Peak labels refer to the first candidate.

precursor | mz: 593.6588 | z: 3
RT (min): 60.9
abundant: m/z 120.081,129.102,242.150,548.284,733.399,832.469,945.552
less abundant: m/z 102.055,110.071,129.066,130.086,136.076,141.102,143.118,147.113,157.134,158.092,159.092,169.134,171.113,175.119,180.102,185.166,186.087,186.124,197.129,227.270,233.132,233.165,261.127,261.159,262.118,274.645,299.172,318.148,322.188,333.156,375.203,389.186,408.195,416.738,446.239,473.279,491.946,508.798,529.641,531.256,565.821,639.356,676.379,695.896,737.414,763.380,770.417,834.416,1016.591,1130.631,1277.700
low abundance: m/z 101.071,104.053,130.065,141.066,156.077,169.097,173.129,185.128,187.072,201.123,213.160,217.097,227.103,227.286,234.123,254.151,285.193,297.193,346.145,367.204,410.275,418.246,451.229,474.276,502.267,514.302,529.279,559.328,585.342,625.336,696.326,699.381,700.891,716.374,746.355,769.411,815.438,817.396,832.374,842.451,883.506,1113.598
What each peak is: 175.119 = y1 +R; 322.188 = y2 +F; 451.229 = y3 +E; 548.284 = y4 +P; 274.645 = y4²⁺; 676.379 = y5 +K; 733.399 = y6 +G; 367.204 = y6²⁺; 832.469 = y7 +V; 416.738 = y7²⁺; 945.552 = y8 +L; 473.279 = y8²⁺; 1016.591 = y9 +A; 508.798 = y9²⁺; 1130.631 = y10 +N; 565.821 = y10²⁺; 1277.700 = y11 +F; 639.356 = y11²⁺; 695.896 = y12²⁺ +L; 769.411 = y13²⁺ +M(+15.99); 129.066 = b2 +AG; 242.150 = b3 +L; 389.186 = b4 +M(+15.99); 502.267 = b5 +L; 763.380 = b7 +FN; 834.416 = b8 +A; 158.092 = y1-NH3; 531.256 = y4-NH3; 716.374 = y6-NH3; 815.438 = y7-NH3; 1113.598 = y10-NH3; 737.414 = y13-CH4SO²⁺; 585.342 = b6-CH4SO; 699.381 = b7-CH4SO; 746.355 = b7-NH3; 770.417 = b8-CH4SO; 817.396 = b8-NH3; 883.506 = b9-CH4SO; 101.071 = a2; 474.276 = a5; 143.118 = int(GL-CO); 157.134 = int(AL-CO); 171.113 = int(GL); 185.128 = int(AL); 185.166 = int(LV-CO); 186.087 = int(NA); 186.124 = int(GK); 213.160 = int(LV); 227.103 = int(PE); 233.132 = int(LM(+15.99)-CO); 233.165 = int(LF-CO); 234.123 = int(FN-CO); 261.127 = int(LM(+15.99)); 261.159 = int(LF); 262.118 = int(FN); 285.193 = int(VGK); 299.172 = int(NAL); 318.148 = int(GLM(+15.99)); 333.156 = int(FNA); 375.203 = int(LFN); 408.195 = int(M(+15.99)LF); 446.239 = int(LFNA); 102.055 = imm E; 104.053 = imm M; 120.081 = imm F
Putative peptide: AGLM(+15.99)LFNALVGKPEFR
Match probability: 99%
Chemical formula: C82H131N21O21S
Monoisotopic mass: 1777.9549 Da
Matched intensity: 79%
Measured neutral mass: 1777.955 Da

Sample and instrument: Proteins were proteolysed with trypsin. Precursor fragmentation: HCD.